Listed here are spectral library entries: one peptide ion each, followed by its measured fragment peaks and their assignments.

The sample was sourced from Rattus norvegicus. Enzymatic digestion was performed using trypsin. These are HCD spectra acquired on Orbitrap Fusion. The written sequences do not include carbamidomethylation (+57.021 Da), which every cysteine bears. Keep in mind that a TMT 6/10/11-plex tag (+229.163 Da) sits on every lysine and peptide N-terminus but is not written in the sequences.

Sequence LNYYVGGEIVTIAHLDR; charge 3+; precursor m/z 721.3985
120.080	43	?
136.075	56	Y immonium
158.092	6	y1-NH3
159.091	17	?
175.119	41	y1
187.144	8	?
209.103	16	internal AH
213.087	13	?
230.113	51	?
230.170	45	whole tag
233.128	14	?
235.107	9	?
244.092	7	internal GGE
244.165	10	?
248.180	11	?
251.150	9	internal HL
261.123	12	?
270.648	7	y4^2
290.145	6	y2
306.166	6	y5^2
315.259	9	a1
322.187	17	internal IAH
329.238	10	?
343.254	13	b1
365.239	7	?
376.276	16	?
392.216	6	?
403.230	9	y3
437.214	6	internal AHLD
442.323	9	?
445.769	12	?
454.774	13	?
457.297	36	b2
477.324	10	?
523.263	8	y4-NH3
533.817	6	?
540.289	20	y4
547.813	13	?
571.365	25	?
586.314	6	?
592.366	38	a3
596.340	10	?
611.326	41	y5
620.361	100	b3
657.368	38	?
660.379	7	?
684.450	18	?
724.410	20	y6
753.471	14	?
755.430	19	a4
771.482	39	?
783.424	82	b4
825.458	52	y7
880.545	7	?
882.493	38	b5
908.542	15	?
924.526	33	y8
939.514	12	b6
996.536	31	b7
1037.611	10	y9
1097.585	21	a8
1125.578	55	b8
1238.665	7	b9
1280.696	13	y12
How sure: 99%

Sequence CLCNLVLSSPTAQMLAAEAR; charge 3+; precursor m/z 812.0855
120.081	15	?
136.075	53	?
144.081	9	?
159.091	24	?
171.091	26	?
171.113	8	?
175.119	27	y1
181.097	11	?
183.149	29	?
199.107	10	?
211.144	9	?
230.170	91	whole tag
246.156	23	y2
248.181	22	?
315.259	19	?
343.254	25	?
343.679	8	?
365.239	8	?
376.276	68	?
385.716	8	?
390.201	28	b1
398.203	12	internal PTAQ
430.287	10	?
445.725	14	?
447.313	21	?
453.249	8	?
467.248	9	?
489.360	68	?
503.285	39	b2
517.273	11	y5
559.329	24	?
560.397	12	?
572.307	11	?
576.356	8	?
602.445	19	?
630.356	13	y6
659.394	10	?
663.316	27	b3
687.388	42	?
699.497	81	?
708.356	30	?
749.365	15	a4
760.441	12	?
761.399	12	y7
770.425	17	?
777.359	100	b4
788.436	57	?
800.545	16	?
821.439	25	?
862.448	21	a5
890.442	62	b5
923.504	11	?
934.524	14	?
951.500	33	?
960.492	10	y9
968.525	8	?
989.510	23	b6
1051.563	8	?
1061.542	11	y10
1079.556	38	?
1158.593	33	y11
1192.640	11	?
1245.626	7	y12
1332.657	12	y13
How sure: 99%

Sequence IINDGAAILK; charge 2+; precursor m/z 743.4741
136.076	2	?
173.150	3	?
175.119	4	?
175.156	3	?
176.160	4	?
181.600	2	?
183.149	2	?
186.153	5	?
188.160	6	?
229.187	2	?
230.078	3	internal ND
230.171	100	whole tag
248.181	3	?
288.204	6	?
301.244	4	?
315.130	2	internal DGAA
315.260	37	a1
329.239	4	?
342.271	5	?
343.162	2	internal IND
343.255	48	b1
358.136	4	internal NDGA
376.277	27	y1
383.156	2	?
412.148	2	?
428.345	4	a2
429.174	4	?
444.267	7	?
456.340	24	b2
471.222	2	?
473.330	13	?
489.362	18	y2
497.236	2	?
514.263	2	?
525.232	3	?
531.272	4	?
539.286	2	?
542.258	2	?
542.390	3	a3
558.311	4	?
569.425	4	?
570.383	5	b3
602.446	7	y3
673.483	9	y4
677.383	2	?
678.388	3	?
685.411	21	b4
705.379	3	?
734.964	2	p-NH3^2
781.524	2	?
785.475	7	a6
801.542	12	y6
813.469	16	b6
856.512	2	a7
884.507	18	b7
916.568	3	y7
969.595	2	a8
997.591	7	b8
1030.612	5	y8
1110.677	4	b9
1143.697	4	y9
1327.818	2	?
1328.819	3	?
1330.828	3	?
How sure: 99%

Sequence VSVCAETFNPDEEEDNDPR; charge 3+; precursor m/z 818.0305
120.081	20	F immonium
133.043	3	C(cam) immonium
140.082	2	?
158.092	3	y1-NH3
167.081	2	?
175.119	23	y1
181.598	2	?
185.092	3	internal PD-CO
195.076	4	?
196.060	1	?
201.087	1	internal AE
204.080	1	internal CA-CO
213.087	8	internal PD
217.097	2	?
221.128	4	?
230.170	11	whole tag
232.075	1	internal CA
241.082	2	?
245.077	2	internal DE
248.181	2	?
254.161	4	y2-H2O
255.145	8	y2-NH3
262.118	2	internal FN
272.135	2	?
272.172	100	y2
284.124	2	?
289.162	3	?
292.684	4	?
293.077	4	?
301.244	5	a1
328.203	2	?
329.239	10	b1
338.189	1	?
342.130	3	internal PDE
356.109	1	internal DEE-H2O
361.118	1	internal CAE
374.120	1	internal DEE
388.276	2	a2
398.261	2	b2-H2O
416.235	3	?
416.271	16	b2
469.334	1	?
471.173	1	internal PDEE
487.345	6	a3
497.329	3	b3-H2O
501.242	2	y4
515.340	17	b3
532.367	1	?
584.361	11	?
600.215	1	internal PDEEE
647.376	6	a4
655.398	1	?
675.370	22	b4
718.412	3	a5
746.407	13	b5
847.455	5	a6
874.353	1	y7
875.450	12	b6
932.473	1	?
948.504	2	a7
958.486	7	b7-H2O
976.497	4	b7
1003.396	1	y8
1215.474	2	y10
How sure: 99%